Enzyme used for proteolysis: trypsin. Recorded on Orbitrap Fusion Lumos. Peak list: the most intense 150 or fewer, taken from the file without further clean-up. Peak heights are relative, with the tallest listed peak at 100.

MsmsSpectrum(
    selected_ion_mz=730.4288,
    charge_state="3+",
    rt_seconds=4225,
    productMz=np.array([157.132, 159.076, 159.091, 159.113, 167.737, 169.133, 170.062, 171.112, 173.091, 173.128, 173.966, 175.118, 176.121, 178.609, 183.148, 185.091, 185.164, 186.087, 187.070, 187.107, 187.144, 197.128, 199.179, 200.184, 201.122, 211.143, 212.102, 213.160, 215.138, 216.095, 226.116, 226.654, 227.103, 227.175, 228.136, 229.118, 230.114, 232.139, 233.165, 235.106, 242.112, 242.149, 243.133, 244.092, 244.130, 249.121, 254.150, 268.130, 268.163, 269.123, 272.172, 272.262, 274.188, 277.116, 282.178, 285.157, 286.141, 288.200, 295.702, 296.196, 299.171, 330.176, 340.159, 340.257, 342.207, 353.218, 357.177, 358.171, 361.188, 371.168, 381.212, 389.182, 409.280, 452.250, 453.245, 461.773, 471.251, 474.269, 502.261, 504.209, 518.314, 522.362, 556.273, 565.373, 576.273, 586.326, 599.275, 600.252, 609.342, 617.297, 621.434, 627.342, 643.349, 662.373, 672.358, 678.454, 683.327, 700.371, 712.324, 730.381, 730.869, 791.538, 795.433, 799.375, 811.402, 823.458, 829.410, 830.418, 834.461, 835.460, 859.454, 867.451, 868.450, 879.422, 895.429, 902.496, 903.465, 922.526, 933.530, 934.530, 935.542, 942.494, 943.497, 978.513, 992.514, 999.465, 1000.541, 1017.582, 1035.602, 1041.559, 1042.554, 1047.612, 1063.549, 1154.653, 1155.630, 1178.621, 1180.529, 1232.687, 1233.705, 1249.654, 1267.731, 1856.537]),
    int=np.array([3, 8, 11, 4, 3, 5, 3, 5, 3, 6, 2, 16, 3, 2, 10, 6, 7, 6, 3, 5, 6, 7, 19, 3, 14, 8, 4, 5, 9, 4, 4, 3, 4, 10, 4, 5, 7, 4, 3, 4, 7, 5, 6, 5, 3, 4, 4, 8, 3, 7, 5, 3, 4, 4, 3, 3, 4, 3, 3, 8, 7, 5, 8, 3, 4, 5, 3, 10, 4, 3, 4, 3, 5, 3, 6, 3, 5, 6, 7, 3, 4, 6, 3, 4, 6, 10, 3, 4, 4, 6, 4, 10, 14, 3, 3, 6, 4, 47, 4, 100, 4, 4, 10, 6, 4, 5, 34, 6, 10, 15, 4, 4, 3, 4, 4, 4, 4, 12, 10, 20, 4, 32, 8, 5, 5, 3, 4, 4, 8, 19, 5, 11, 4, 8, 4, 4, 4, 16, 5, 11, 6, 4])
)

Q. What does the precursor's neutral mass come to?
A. The m/z less the proton mass (1.00728), all multiplied by 3, is 2188.265 Da.

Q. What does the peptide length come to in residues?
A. Length: 23 residues.

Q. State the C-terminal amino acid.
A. That is arginine (R).

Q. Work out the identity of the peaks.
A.
y1+ 175.118
y2+ 274.188
y5+ 586.326
y6+ 643.349
y7+ 700.371
y8+ 829.410
y9+ 942.494
y10+ 1041.559
y11+ 1154.653
y12+ 1267.731
b2+ 159.076
b3+ 230.114
b5+ 358.171
b6+ 471.251
b8+ 627.342
b10+ 823.458
b11+ 922.526
b12+ 1035.602
y5-NH3++ 285.157
y8-H2O+ 811.402
b3-H2O+ 212.102
b4-H2O+ 269.123
b5-H2O+ 340.159
b6-H2O+ 453.245
a5+ 330.176
internal GAI 242.149
internal EGG 244.092
internal GVP 254.150
internal VPV 296.196
internal GAIG 299.171
internal GVPV 353.218
internal LEGG 357.177
internal PVVL 409.280
internal PVVLL 522.362
internal PVVLLV 621.434
y1+ iso1 176.121
y8+ iso1 830.418
y9+ iso1 943.497
y10+ iso1 1042.554

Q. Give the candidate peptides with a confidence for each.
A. SAAGAIGVPVVLLVLEGGPNTVR
Confidence: 0.99
Lower-ranked matches: none in contention